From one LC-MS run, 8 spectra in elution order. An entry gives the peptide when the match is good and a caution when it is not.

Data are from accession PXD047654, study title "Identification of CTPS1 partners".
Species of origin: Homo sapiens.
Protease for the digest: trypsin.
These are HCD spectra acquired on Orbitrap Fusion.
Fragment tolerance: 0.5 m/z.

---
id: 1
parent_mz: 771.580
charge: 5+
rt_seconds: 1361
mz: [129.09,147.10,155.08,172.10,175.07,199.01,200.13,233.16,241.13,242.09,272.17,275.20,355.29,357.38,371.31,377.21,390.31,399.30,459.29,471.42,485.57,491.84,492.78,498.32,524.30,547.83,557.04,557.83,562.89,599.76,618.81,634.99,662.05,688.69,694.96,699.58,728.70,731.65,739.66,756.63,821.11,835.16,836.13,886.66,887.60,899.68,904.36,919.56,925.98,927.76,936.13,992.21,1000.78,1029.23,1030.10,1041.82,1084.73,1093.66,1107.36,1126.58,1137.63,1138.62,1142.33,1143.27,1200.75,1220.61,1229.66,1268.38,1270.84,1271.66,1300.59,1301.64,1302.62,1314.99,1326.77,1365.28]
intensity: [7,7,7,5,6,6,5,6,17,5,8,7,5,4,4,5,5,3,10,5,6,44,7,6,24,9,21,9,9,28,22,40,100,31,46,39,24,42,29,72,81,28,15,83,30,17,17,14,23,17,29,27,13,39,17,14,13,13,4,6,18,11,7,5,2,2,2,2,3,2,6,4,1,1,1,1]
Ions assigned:
175.07: y1
371.31: y3
634.99: y12^2
756.63: y15^2
821.11: y16^2
886.66: y17^2
936.13: y18^2
1000.78: y19^2
1029.23: y20^2
688.69: b11^2
835.16: b14^2
927.76: b16^2
992.21: b17^2
662.05: b17^3
1041.82: b18^2
694.96: b18^3
1107.36: b19^2
1137.63: y11-NH3
399.30: b3-H2O
129.09: a1
1138.62: y11-NH3+i
Proposed sequence: RPYGRRPQYSNPPVQGEVMEGADNQGAGEQGRPVR via the M+1 peak
Estimated probability: 0.55
Lower-ranked matches: RPYGRRPQYSNPPVQ(deam)GEVMEGADNQGAGEQGRPVR (0.10); RPYGRRPQYSN(deam)PPVQGEVMEGADNQGAGEQGRPVR (0.05)

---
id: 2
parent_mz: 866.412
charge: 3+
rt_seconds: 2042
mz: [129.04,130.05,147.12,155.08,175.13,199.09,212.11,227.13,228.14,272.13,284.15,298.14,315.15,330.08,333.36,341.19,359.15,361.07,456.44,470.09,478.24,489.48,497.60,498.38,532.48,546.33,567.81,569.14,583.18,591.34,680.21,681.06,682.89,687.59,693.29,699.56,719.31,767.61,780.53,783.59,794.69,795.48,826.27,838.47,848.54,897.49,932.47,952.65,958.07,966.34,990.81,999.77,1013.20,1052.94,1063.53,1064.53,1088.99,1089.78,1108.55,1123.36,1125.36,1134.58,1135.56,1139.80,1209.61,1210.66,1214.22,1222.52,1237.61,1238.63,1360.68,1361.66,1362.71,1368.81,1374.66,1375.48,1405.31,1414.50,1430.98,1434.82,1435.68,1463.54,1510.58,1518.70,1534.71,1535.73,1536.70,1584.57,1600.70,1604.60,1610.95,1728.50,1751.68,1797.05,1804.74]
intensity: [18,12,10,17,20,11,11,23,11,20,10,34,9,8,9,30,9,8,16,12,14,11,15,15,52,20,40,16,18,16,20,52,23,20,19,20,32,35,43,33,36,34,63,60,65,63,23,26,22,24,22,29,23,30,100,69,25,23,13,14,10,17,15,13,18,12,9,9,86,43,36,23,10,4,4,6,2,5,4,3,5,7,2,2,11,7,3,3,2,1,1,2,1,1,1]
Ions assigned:
175.13: y1
272.13: y2
498.38: y4
780.53: y8
1063.53: y11
532.48: y11^2
1134.58: y12
567.81: y12^2
1360.68: y14
681.06: y14^2
783.59: b7
897.49: b8
1108.55: b11
1237.61: b12
1463.54: b14
1534.71: b15
767.61: b15^2
478.24: b4-H2O
1209.61: a12
1435.68: a14
966.34: y10 or b20^2
1064.53: y11+i
1135.56: y12+i
1238.63: b12+i
1361.66: y14+i
1535.73: b15+i
Proposed sequence: DR(me)PLSAENPGGEPEAPGEGGPAPEPR
Estimated probability: 0.55
Lower-ranked matches: D(me)RPLSAENPGGEPEAPGEGGPAPEPR (0.30)

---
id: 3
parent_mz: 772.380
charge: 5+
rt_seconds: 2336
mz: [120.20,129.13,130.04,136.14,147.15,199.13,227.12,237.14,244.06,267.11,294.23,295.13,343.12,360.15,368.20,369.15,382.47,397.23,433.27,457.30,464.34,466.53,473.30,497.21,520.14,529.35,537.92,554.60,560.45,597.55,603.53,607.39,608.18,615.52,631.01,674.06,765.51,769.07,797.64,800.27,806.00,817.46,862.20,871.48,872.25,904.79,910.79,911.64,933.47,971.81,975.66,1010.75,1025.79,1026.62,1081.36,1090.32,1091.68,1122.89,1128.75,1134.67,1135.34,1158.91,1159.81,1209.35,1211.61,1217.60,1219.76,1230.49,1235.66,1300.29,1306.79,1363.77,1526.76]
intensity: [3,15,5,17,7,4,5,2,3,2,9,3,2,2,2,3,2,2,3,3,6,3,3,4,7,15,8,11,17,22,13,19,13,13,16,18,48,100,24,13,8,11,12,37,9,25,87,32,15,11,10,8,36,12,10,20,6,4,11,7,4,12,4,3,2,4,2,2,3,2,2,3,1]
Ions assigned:
147.15: y1
294.23: y2
457.30: y3
862.20: y16^2
910.79: y17^2
607.39: y17^3
1025.79: y19^2
1090.32: y20^2
1158.91: y21^2
806.00: y22^3
871.48: y24^3
971.81: y27^3
244.06: b2
817.46: b7
473.30: b8^2
537.92: b9^2
129.13: y1-H2O
497.21: y4-NH3
1217.60: y11-NH3
227.12: b2-NH3
800.27: b7-NH3
1010.75: b18-H2O^2
797.64: y15^2 or b22-H2O^3
904.79: b16^2 or y25^3
120.20: immonium F
136.14: immonium Y
Proposed sequence: QDSNRSEKEATPVVHETEPESGSQPRPAVLSGYFK via the M+1 peak
Estimated probability: 0.35
Lower-ranked matches: QDSNRSEKEATPVVHETEPESGSQ(deam)PRPAVLSGYFK (0.35)

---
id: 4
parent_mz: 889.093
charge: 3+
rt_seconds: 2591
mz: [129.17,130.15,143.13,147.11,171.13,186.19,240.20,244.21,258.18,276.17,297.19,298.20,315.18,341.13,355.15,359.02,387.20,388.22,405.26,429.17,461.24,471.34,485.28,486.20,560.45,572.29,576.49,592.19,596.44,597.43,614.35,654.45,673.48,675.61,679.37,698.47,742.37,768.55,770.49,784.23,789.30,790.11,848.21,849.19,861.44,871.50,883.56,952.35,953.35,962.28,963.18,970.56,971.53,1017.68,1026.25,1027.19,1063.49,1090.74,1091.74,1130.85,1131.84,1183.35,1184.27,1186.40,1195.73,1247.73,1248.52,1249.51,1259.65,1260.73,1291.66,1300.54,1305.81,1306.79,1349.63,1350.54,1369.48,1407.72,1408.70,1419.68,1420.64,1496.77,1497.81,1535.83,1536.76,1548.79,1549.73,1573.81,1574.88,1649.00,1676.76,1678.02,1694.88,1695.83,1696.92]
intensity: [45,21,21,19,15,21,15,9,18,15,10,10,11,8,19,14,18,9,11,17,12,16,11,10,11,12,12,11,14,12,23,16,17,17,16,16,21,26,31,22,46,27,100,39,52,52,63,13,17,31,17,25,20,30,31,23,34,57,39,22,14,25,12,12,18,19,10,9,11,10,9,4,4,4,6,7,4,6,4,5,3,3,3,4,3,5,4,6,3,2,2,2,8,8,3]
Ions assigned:
147.11: y1
276.17: y2
405.26: y3
560.45: y9^2
1349.63: y11
675.61: y11^2
1496.77: y12
1694.88: y14
848.21: y14^2
962.28: y16^2
1026.25: y17^2
1090.74: y18^2
770.49: y19^3
1183.35: y20^2
789.30: y20^3
1247.73: y21^2
171.13: b2
485.28: b5
614.35: b6
742.37: b7
871.50: b8
970.56: b9
1130.85: b20^2
1259.65: b22^2
129.17: y1-H2O
258.18: y2-H2O
387.20: y3-H2O
596.44: b6-H2O
143.13: a2
1497.81: y12+i
1695.83: y14+i
Proposed sequence: GLEGKEQEVPTFTELSRENDEEK via the M+1 peak
Estimated probability: 0.99

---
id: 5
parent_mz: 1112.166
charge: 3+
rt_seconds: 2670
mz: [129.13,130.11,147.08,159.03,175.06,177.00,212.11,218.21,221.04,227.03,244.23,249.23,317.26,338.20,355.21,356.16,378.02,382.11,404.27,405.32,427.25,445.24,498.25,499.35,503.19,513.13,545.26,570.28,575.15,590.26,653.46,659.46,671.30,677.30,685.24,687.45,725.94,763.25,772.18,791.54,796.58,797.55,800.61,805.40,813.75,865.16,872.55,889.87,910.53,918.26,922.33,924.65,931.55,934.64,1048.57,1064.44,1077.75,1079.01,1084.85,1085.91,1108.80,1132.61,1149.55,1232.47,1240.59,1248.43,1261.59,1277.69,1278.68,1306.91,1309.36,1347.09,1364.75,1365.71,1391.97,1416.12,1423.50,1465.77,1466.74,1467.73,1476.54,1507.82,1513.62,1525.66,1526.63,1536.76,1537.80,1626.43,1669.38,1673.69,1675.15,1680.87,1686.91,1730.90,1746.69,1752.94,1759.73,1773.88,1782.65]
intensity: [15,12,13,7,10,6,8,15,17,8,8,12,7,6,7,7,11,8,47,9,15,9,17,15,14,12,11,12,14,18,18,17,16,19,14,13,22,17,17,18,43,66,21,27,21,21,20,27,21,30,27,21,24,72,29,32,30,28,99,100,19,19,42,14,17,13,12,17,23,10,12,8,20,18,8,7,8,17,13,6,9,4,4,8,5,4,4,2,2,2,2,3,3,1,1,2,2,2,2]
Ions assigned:
147.08: y1
218.21: y2
404.27: y3
590.26: y5
677.30: y6
805.40: y7
934.64: y8
1048.57: y9
1149.55: y10
1277.69: y11
1364.75: y12
1536.76: y14
1680.87: y16
249.23: b2
922.33: b8
1525.66: b13
1416.12: b26^2
129.13: y1-H2O
659.46: y6-H2O
1132.61: y10-NH3
1507.82: b13-H2O
503.19: y4 or b5-H2O
1465.77: y13 or b27^2
159.03: immonium W
405.32: y3+i
1365.71: y12+i
1526.63: b13+i
1537.80: y14+i
Proposed sequence: TFTNGWKSTEEEDQGSATSQTNEQSSVWAK via the M+1 peak
Estimated probability: 0.99

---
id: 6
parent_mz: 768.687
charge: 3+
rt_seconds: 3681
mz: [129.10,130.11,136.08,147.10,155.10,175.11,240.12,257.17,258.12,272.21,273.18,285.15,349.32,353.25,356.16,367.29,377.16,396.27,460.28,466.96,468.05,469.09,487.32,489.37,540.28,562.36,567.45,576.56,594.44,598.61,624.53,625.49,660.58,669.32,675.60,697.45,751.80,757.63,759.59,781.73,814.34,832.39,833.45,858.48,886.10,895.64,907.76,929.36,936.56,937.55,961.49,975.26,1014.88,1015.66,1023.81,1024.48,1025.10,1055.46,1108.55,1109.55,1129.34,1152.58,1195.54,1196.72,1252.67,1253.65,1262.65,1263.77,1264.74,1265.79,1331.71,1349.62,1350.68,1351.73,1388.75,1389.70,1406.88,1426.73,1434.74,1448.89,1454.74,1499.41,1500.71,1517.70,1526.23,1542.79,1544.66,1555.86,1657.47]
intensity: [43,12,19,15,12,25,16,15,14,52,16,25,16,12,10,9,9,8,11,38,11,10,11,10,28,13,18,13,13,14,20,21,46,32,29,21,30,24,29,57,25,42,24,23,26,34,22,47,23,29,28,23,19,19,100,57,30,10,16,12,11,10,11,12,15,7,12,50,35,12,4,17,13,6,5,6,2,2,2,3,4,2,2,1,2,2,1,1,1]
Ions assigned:
175.11: y1
377.16: y3
540.28: y4
669.32: y5
832.39: y6
961.49: y7
1108.55: y8
1195.54: y9
1252.67: y10
1349.62: y11
675.60: y11^2
1023.81: y17^2
1196.72: b11
814.34: y6-H2O
1331.71: y11-H2O
240.12: b2-H2O
937.55: b8-H2O
1454.74: b13-H2O
598.61: y9^2 or b11^2
136.08: immonium Y
833.45: y6+i
1253.65: y10+i
1350.68: y11+i
Proposed sequence: EQPPRFAQ(deam)PGSFEYEYAMR
Estimated probability: 0.55
Lower-ranked matches: EQPPR(cit)FAQPGSFEYEYAMR (0.30)

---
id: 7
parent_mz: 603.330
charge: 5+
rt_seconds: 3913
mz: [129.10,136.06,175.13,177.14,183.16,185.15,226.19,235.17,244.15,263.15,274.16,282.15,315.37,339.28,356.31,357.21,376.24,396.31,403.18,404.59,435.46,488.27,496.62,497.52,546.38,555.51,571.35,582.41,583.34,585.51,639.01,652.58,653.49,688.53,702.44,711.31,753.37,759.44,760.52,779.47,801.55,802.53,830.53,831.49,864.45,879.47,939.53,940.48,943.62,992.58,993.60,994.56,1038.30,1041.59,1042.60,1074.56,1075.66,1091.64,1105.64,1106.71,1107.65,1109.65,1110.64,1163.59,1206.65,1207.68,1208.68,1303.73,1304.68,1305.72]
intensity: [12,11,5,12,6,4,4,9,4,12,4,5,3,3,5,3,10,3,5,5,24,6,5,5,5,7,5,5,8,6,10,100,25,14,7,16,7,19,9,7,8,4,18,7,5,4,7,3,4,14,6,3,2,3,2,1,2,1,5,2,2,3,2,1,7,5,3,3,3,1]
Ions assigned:
175.13: y1
582.41: y5
711.31: y6
356.31: y6^2
1109.65: y10
555.51: y10^2
185.15: b2
779.47: b8-H2O
1110.64: y10+i
Proposed sequence: AIARTAVNISPPSEPSDPVTILAENVPPR via the M+1 peak
Estimated probability: 0.85

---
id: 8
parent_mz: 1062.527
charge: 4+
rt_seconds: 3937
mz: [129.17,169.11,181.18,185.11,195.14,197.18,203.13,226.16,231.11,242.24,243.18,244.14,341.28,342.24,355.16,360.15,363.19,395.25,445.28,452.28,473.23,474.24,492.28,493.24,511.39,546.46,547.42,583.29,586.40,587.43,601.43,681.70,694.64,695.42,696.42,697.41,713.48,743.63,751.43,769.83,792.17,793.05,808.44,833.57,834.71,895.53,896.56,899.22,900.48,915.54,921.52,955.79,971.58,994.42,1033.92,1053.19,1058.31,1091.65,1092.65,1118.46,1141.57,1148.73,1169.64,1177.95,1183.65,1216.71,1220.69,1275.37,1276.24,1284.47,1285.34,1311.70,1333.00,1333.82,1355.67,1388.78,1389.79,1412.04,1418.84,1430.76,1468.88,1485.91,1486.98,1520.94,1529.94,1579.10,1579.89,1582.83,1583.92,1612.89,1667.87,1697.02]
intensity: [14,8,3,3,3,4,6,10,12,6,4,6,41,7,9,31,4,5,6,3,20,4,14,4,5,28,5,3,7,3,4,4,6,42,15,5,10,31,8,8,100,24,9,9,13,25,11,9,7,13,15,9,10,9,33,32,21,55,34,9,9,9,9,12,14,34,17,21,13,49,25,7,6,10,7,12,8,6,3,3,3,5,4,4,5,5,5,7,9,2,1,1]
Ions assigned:
244.14: y2
341.28: y3
695.42: y6
895.53: y8
1091.65: y10
546.46: y10^2
1220.69: y11
1388.78: y13
1485.91: y14
743.63: y14^2
1582.83: y15
792.17: y15^2
1169.64: y21^2
1216.71: y32^3
231.11: b2
360.15: b3
473.23: b4
601.43: b5
1183.65: b10
1311.70: b11
713.48: b12^2
769.83: b13^2
1667.87: b14
834.71: b14^2
899.22: b15^2
955.79: b16^2
1148.73: b19^2
1053.19: b27^3
1118.46: b29^3
129.17: y1-H2O
226.16: y2-H2O
452.28: y4-H2O
1612.89: y29-H3PO4^2
1284.47: b22-H3PO4^2
1529.94: b27-H3PO4^2
203.13: a2
445.28: a4
808.44: y7 or b7-H2O
921.52: b23^3 or b24-H3PO4^3
1141.57: y30^3 or b30-H2O^3
1058.31: p-H2O^4
474.24: b4+i
696.42: y6+i
896.56: y8+i
1092.65: y10+i
1389.79: y13+i
1486.98: y14+i
1583.92: y15+i
Proposed sequence: TEELKPQVEEKNLEELEEKS(ph)TTPPPAEPVSLPQEPPK
Estimated probability: 0.50
Lower-ranked matches: TEELKPQVEEKNLEELEEKSTT(ph)PPPAEPVSLPQEPPK (0.40); TEELKPQVEEKNLEELEEKST(ph)TPPPAEPVSLPQEPPK (0.05)